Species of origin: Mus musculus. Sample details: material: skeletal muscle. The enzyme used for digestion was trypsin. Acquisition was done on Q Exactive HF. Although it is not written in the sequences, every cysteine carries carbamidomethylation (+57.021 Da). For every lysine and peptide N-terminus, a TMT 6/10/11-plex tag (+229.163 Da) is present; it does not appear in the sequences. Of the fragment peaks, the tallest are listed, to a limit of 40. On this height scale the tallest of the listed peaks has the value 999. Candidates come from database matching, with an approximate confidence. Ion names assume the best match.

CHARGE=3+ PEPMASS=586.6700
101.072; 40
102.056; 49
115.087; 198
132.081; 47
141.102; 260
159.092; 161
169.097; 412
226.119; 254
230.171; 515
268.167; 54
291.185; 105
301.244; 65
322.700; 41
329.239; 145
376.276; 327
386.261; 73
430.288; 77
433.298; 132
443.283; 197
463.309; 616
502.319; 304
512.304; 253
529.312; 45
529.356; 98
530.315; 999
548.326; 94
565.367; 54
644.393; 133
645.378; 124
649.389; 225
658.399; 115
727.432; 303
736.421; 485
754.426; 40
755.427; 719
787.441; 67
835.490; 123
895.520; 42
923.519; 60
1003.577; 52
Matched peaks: 101.072 imm(Q), 141.102 internal PA-28, 159.092 imm(W), 169.097 internal PA, 226.119 internal PQ, 230.171 cleaved tag, 268.167 internal PAV, 301.244 a1, 329.239 b1, 376.276 y1, 386.261 b2, 443.283 b3, 463.309 y2, 502.319 a4, 512.304 b4-18, 530.315 b4, 649.389 y3, 727.432 a6, 736.421 y4, 755.427 b6, 835.490 y5, 895.520 a8, 923.519 b8, 1003.577 y7
Best hit: VGGSPQPAVSWSK
Posterior probability: 99%
PTMs: only the fixed ones | Molecular formula: C74[13C]8H130N18[15N]2O22 | Bonds covered: 10 of 12 | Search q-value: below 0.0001 | Protein: Obscurin (Obscn, A2AAJ9) | Protein's organism: Mus musculus